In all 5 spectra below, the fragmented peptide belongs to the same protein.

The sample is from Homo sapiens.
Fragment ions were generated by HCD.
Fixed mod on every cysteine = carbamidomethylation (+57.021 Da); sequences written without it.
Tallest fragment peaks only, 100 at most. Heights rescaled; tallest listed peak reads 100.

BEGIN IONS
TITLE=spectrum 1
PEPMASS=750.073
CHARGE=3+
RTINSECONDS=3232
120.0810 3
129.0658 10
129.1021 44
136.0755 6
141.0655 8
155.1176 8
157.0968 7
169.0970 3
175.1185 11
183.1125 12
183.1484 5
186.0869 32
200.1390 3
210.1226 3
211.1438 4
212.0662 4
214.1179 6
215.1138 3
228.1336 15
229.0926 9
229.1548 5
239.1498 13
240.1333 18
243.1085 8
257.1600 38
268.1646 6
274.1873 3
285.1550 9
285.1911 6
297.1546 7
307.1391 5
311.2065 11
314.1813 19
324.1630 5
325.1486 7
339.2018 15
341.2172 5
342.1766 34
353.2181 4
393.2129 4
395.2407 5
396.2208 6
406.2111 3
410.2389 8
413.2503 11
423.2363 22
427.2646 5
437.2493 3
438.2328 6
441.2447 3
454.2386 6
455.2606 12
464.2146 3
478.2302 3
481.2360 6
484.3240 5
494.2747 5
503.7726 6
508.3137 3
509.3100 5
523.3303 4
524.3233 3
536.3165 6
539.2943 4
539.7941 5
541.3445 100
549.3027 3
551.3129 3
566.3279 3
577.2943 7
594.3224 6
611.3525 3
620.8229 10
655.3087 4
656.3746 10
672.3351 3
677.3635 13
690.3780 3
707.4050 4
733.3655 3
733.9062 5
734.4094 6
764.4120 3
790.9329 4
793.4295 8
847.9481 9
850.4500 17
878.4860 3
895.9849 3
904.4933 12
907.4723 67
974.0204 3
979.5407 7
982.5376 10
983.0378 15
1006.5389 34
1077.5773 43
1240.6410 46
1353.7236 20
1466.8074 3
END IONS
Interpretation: GAGVGVLNNLLYAVGGHDGPLVR
ID confidence: 0.99
Marked peaks: y5+ 541.34 | y9+ 907.47 | y12+ 1240.64 | internal-GV-CO 129.10 | y11+ 1077.58 | y2-NH3+ 257.16 | y10+ 1006.54 | b5+ 342.18 | b3+ 186.09 | b6-H2O+ 423.24 | y13+ 1353.72 | a5+ 314.18 | y8+ 850.45 | internal-LN 228.13 | y19++ isotope 983.04 | y13++ 677.36 | internal-LNNL 455.26 | y17++ 904.49 | y1+ 175.12 | a6+ 413.25 | y6+ 656.37 | y19++ 982.54 | b2+ 129.07 | y12++ 620.82 | internal-NN 229.09 | y16++ 847.95 | b4+ 285.16 | y7+ 793.43 | internal-GV 157.10 | internal-GPL 268.16 | y9++ 454.24 | y10++ 503.77 | imm Y 136.08 | y14++ isotope 734.41 | b7-H2O+ 536.32 | internal-GVG 214.12 | internal-PL-CO 183.15 | y14++ 733.91 | internal-NLL 341.22 | y4+ 484.32 | b5-H2O+ 324.16 | y11++ isotope 539.79 | y11++ 539.29 | internal-PL 211.14 | y15++ 790.93 | y14+ 1466.81 | internal-LN-CO 200.14 | y5-NH3+ 524.32 | y19-NH3++ 974.02 | y17-NH3++ 895.98 | b6+ 441.24 | y2+ 274.19

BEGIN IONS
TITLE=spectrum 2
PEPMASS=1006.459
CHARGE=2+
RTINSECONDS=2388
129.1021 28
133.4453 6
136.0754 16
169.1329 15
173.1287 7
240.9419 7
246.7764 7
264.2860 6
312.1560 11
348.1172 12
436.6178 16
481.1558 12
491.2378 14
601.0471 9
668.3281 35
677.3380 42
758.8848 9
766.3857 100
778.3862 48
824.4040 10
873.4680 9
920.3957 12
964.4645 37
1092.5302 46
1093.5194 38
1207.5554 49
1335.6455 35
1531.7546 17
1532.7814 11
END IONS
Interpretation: DSYDPVKDQWTSVANMR
ID confidence: 0.99
Marked peaks: y13++ 766.39 | y10+ 1207.56 | y7+ 778.39 | y9+ 1092.53 | y6+ 677.34 | y8+ 964.46 | y11+ 1335.65 | y11++ 668.33 | y13+ 1531.75 | imm Y 136.08 | y4+ 491.24 | b8+ 920.40 | b4+ 481.16 | b3-H2O+ 348.12 | internal-DPV 312.16

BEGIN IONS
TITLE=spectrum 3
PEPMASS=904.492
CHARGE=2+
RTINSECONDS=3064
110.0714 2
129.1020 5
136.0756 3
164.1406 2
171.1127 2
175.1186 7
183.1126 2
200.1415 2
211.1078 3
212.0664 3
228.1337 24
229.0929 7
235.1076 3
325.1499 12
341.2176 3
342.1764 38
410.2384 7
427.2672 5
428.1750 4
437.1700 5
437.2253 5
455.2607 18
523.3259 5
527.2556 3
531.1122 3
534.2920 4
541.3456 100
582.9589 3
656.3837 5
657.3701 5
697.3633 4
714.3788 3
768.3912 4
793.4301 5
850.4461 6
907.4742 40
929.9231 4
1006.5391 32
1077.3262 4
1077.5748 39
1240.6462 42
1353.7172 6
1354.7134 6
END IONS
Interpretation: LNNLLYAVGGHDGPLVR
ID confidence: 0.99
Marked peaks: y5+ 541.35 | y12+ 1240.65 | y9+ 907.47 | y11+ 1077.57 | b3+ 342.18 | y10+ 1006.54 | b2+ 228.13 | b4+ 455.26 | b3-NH3+ 325.15 | y1+ 175.12 | internal-NN 229.09 | y13+ isotope 1354.71 | y8+ 850.45 | y13+ 1353.72 | y7+ 793.43 | a4+ 427.27 | b6-NH3+ 714.38 | internal-NLL 341.22 | imm Y 136.08 | b2-NH3+ 211.11 | internal-YA 235.11 | a2+ 200.14 | internal-AV 171.11 | imm H 110.07

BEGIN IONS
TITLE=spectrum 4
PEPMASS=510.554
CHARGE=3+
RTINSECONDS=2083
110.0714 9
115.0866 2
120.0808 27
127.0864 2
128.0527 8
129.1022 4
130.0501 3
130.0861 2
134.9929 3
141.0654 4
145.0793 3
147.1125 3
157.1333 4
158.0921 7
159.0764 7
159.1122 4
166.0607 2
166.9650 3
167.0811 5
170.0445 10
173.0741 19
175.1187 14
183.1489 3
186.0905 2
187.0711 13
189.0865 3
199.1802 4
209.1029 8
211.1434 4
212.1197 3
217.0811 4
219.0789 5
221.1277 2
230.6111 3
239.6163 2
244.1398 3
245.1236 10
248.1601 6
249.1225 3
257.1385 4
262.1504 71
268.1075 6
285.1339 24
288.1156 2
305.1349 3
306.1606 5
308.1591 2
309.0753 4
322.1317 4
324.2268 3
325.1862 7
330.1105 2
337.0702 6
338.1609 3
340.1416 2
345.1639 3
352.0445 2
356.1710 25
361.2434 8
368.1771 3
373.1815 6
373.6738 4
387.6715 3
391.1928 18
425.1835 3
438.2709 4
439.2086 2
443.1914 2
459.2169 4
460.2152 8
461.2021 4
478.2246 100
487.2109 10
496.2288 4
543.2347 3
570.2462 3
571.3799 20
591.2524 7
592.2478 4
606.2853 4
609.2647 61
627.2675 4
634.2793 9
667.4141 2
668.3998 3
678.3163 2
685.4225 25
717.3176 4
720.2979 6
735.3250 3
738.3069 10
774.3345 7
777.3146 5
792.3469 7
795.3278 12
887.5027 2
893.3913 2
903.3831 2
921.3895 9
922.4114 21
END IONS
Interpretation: FHAMFTGEMSESR
ID confidence: 0.99
Marked peaks: y4+ 478.22 | y2+ 262.15 | y5+ 609.26 | imm F 120.08 | b3+ 356.17 | b2+ 285.13 | y3+ 391.19 | y1+ 175.12 | internal-GE 187.07 | y7+ 795.33 | b4+ 487.21 | y2-NH3+ 245.12 | y6+ 738.31 | b5+ 634.28 | b8+ 921.39 | imm H 110.07 | internal-HA 209.10 | y4-H2O+ 460.22 | b7+ 792.35 | b7-H2O+ 774.33 | internal-TG 159.08 | y5-H2O+ 591.25 | y1-NH3+ 158.09 | y6-H2O+ 720.30 | y3-H2O+ 373.18 | internal-MS 219.08 | y7-H2O+ 777.31 | a2+ 257.14 | b8++ 461.20 | a5+ 606.29 | internal-SE 217.08 | internal-TG-H2O 141.07 | a4+ 459.22 | b6-H2O+ 717.32 | y5++ 305.13 | b3-H2O+ 338.16 | y4-H2O++ 230.61 | b6+ 735.33 | internal-FT 249.12 | y2-H2O+ 244.14 | internal-SE-CO 189.09 | b7-H2O++ 387.67 | b8-H2O+ 903.38 | internal-HAM 340.14 | y4++ 239.62 | a8+ 893.39 | internal-FT-CO 221.13

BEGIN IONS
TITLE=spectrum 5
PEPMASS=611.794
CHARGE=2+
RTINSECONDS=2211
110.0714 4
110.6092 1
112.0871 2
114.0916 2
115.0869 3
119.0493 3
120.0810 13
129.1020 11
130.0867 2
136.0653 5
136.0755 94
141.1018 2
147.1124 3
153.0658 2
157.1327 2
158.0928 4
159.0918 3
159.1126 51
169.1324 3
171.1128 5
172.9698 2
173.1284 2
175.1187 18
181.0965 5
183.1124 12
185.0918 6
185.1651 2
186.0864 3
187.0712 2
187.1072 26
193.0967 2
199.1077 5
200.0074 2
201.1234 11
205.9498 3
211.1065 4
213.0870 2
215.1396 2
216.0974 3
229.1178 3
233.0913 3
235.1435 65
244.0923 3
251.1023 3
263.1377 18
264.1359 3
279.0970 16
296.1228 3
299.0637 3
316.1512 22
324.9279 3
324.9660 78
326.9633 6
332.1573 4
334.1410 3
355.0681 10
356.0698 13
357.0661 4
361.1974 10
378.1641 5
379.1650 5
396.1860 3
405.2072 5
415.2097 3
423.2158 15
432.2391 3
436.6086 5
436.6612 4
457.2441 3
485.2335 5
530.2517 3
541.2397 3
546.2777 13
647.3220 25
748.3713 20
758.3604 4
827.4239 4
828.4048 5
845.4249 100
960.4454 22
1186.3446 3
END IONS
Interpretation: VYDPTTNAWR
ID confidence: 0.99
Marked peaks: y7+ 845.42 | imm Y 136.08 | a2+ 235.14 | y5+ 647.32 | y8+ 960.45 | y6+ 748.37 | y1+ 175.12 | b2+ 263.14 | internal-YD 279.10 | y7++ 423.22 | y4+ 546.28 | y2+ 361.20 | internal-DP-CO 185.09 | y7-NH3+ 828.40 | internal-PT-H2O 181.10 | internal-PTTNA 485.23 | internal-PT-CO 171.11 | b3+ 378.16 | internal-PT 199.11 | y1-NH3+ 158.09 | y3+ 432.24 | internal-YD-CO 251.10 | imm W 159.09 | internal-NA 186.09 | y3-NH3+ 415.21 | internal-TN 216.10 | internal-DP 213.09 | imm R-NH3 112.09

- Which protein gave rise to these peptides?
  Kelch-like protein 2 (KLHL2, O95198).

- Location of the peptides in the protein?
  FHAMFTGEMSESR (81-93), DSYDPVKDQWTSVANMR (371-387), GAGVGVLNNLLYAVGGHDGPLVR (488-510), LNNLLYAVGGHDGPLVR (494-510), VYDPTTNAWR (515-524).

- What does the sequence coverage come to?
  They account for 63 of the protein's 593 residues (11%).